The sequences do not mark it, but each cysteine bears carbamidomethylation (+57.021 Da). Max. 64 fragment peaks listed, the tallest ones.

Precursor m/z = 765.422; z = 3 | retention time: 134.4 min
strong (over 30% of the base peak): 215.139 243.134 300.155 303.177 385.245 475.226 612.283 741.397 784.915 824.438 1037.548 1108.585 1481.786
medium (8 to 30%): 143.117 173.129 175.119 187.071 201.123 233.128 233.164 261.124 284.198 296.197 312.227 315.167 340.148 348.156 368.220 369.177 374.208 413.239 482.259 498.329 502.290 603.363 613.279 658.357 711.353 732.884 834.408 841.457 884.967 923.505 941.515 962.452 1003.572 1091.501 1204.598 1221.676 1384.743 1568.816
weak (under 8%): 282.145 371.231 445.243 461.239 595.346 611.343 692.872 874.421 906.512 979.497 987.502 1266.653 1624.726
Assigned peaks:
ion	m/z
y1 +R	175.119
y2 +Q	303.177
y4 +GD	475.226
y5 +H	612.283
y6 +V	711.353
y7 +L	824.438
y8 +V	923.505
y9 +N	1037.548
y10 +A	1108.585
y11 +I	1221.676
y11++	611.343
y12 +Y	1384.743
y12++	692.872
y13 +P	1481.786
y13++	741.397
y14 +S	1568.816
y14++	784.915
y15++ +L	841.457
y16++ +S	884.967
y17++ +L	941.515
b2 +LE	243.134
b3 +G	300.155
b4 +L	413.239
y13-NH3++	732.884
b3-H2O	282.145
b6-H2O	595.346
a2	215.139
a4	385.245
internal LS-CO	173.129
internal EG	187.071
internal LS	201.123
internal PY-CO	233.128
internal PY	261.124
internal GLL	284.198
internal VLV	312.227
internal SPY	348.156
internal GLLS	371.231
internal PYI	374.208
internal PYIA	445.243
internal LSPY	461.239
internal PYIANV	658.357
Matches:
1. LEGLLSLSPYIANVLVHGDQR (confidence 99%)
Elemental formula: C103H168N28O31 | Share of listed intensity explained: 80% | Backbone bonds with an ion: 18 of 20 | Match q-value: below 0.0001 | Protein match: Long-chain fatty-acid-CoA ligase (Bd3149, Q6MIK6) | Protein positions: 474-494 | Species: Bdellovibrio bacteriovorus | Precursor neutral mass: 2293.244 Da | Stretches of unproven order: L1-E2, G18-D19

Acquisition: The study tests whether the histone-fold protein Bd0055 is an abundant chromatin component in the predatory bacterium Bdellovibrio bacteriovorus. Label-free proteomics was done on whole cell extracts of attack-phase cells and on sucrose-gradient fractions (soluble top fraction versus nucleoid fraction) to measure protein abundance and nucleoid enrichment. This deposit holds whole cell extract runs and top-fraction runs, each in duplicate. Recorded for this sample: organism: Bdellovibrio bacteriovorus; material: cells; extract: whole cell extract; method: Q Exactive, HCD, 120 min gradient. The peptides result from digestion with trypsin. Peptide fragmentation: HCD.